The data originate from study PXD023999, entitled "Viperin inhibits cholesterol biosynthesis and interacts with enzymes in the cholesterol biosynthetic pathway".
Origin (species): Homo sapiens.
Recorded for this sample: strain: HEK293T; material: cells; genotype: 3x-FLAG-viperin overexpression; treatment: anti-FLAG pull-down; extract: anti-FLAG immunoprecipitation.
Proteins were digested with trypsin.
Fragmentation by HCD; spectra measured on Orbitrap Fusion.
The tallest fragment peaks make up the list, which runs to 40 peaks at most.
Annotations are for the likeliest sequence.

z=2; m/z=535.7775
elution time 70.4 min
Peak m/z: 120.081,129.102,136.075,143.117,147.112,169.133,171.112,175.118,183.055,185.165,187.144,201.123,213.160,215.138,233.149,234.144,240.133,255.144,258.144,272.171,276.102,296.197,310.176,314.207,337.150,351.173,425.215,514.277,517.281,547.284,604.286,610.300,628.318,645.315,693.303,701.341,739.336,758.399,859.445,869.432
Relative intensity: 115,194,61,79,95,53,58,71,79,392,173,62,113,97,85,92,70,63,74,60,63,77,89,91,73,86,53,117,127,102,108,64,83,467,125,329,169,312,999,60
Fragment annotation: y2 233.149; b4 425.215; b6 610.300; b7 739.336; y2-18 215.138; y3-18 314.207; y6-18 628.318
First choice: SSHLGQEVTL - likely
Precursor neutral mass: 1069.540 Da